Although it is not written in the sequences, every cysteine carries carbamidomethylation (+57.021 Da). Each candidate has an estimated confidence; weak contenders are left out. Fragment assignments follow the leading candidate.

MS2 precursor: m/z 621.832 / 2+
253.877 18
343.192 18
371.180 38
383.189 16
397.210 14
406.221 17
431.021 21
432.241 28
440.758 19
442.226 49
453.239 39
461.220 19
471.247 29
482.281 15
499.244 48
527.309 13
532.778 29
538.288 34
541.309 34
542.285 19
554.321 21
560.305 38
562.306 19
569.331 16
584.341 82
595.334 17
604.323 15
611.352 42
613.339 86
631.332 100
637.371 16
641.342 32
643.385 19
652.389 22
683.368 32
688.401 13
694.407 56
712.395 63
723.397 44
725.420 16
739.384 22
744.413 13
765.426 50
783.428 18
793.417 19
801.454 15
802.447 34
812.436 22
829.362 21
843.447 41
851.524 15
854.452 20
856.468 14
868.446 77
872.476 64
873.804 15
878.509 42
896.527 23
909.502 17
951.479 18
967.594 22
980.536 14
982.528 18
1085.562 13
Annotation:
m/z 432.241: y5
m/z 560.305: y7 +GA
m/z 631.332: y8 +A
m/z 744.413: y9 +L
m/z 801.454: y10 +G
m/z 872.476: y11 +A
m/z 442.226: b5
m/z 499.244: b6 +G
m/z 683.368: b8 +LA
m/z 868.446: b11 +GAG
m/z 542.285: y7-H2O
m/z 613.339: y8-H2O
m/z 783.428: y10-H2O
m/z 854.452: y11-H2O
m/z 793.417: b10-H2O
m/z 343.192: internal AGLT
Matches:
1) DAALAGLAGAGLTAA (99%)
Modified residues: none | Molecular formula: C53H91N15O19 | Intensity explained: 34% | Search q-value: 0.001 | Protein match: Uncharacterized protein (PDIGIT_LOCUS15512, A0A9W4XZE3) | Precursor neutral mass: 1241.649 Da

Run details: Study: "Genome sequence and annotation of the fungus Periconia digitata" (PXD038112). The specimen is from Periconia digitata. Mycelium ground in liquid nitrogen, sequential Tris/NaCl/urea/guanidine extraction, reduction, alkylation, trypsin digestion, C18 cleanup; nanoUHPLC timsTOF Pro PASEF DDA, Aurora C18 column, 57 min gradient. Sample details: strain: Y3 (CNCM I-4278); material: mycelium. Proteolysis was carried out with trypsin. Instrument for these spectra: timsTOF Pro.